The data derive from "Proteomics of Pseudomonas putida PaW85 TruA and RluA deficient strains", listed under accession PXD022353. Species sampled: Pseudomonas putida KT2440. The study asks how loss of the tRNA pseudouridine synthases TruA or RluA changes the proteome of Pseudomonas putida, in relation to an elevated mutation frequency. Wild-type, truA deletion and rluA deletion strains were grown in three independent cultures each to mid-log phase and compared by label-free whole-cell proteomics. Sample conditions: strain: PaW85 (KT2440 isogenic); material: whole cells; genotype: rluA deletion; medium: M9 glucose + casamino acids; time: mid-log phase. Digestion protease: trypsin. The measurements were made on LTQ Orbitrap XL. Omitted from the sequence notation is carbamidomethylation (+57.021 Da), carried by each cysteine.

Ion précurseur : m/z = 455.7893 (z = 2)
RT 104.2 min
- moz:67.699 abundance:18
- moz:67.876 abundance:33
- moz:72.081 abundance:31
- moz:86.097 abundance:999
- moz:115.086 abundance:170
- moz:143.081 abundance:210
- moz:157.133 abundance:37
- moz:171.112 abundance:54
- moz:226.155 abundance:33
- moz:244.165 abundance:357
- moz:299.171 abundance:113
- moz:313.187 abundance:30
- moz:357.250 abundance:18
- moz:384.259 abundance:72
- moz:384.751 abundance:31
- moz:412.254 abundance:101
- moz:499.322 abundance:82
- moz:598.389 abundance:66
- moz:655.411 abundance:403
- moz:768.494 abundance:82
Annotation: 244.165 is y2 +PK; 357.250 is y3 +L; 499.322 is y5 +AA; 598.389 is y6 +V; 655.411 is y7 +G; 768.494 is y8 +I; 384.751 is y8(2+); 143.081 is b2 +AA; 313.187 is b4 +IG; 412.254 is b5 +V; 226.155 is y2-18; 115.086 is a2; 384.259 is a5; 171.112 is int(IG); 299.171 is int(GVAA); 72.081 is V immonium; 86.097 is L/I immonium
Sequence: AAIGVAALPK, probability 99%
Modified residues: none; Elemental formula: C42H75N11O11; Monoisotopic mass: 909.5648 Da; Cleavages seen: 6 of 9; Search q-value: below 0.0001; From protein: Aminoacrylate/iminopropionate hydrolase/deaminase (ridA, Q88C80); Position in protein: 104-113; Taxon: Pseudomonas putida; Precursor neutral mass: 909.564 Da; Order not shown by the fragments: P9-K10